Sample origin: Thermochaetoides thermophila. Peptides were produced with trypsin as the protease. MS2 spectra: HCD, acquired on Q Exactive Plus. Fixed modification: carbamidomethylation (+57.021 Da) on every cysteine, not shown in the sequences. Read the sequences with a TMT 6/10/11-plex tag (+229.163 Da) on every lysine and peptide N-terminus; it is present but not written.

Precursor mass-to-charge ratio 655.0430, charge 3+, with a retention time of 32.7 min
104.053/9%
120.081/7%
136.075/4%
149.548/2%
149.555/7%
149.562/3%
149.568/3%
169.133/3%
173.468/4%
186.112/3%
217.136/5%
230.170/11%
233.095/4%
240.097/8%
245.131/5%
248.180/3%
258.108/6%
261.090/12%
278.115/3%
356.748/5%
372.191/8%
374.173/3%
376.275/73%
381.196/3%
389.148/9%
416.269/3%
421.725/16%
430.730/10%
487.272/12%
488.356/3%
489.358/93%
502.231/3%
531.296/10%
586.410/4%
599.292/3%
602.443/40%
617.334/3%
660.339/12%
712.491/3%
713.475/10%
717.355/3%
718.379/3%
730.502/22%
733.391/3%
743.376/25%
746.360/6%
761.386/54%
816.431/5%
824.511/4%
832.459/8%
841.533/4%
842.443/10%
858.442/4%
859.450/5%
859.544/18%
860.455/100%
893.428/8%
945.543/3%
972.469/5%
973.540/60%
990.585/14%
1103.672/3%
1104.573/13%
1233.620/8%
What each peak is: 104.053: Imm-M; 217.136: int(IM-CO); 230.170: tag ion; 233.095: int(ME-CO); 240.097: int(EQ-H2O); 245.131: int(IM); 258.108: int(EQ); 261.090: int(ME); 374.173: int(IME); 376.275: y1; 389.148: int(MEQ); 416.269: b2; 489.358: y2; 502.231: int(IMEQ); 531.296: b3; 602.443: y3; 660.339: b4; 712.491: y4-H2O; 713.475: y4-NH3; 730.502: y4; 733.391: a5; 743.376: b5-H2O; 761.386: b5; 832.459: a6; 841.533: y5-H2O; 842.443: b6-H2O; 859.544: y5; 860.455: b6; 945.543: a7; 973.540: b7; 990.585: y6; 1103.672: y7; 1104.573: b8; 1233.620: b9
Top candidate: SVDETVIMEQLIK (0.99)
Formula: C81[13C]8H153N17[15N]2O27S; Bond coverage: 11 of 12; Source protein: Helicase-like protein (CTHT_0012690, G0S184); Location: 159-171; Taxon: Chaetomium thermophilum; Precursor neutral mass: 1962.107 Da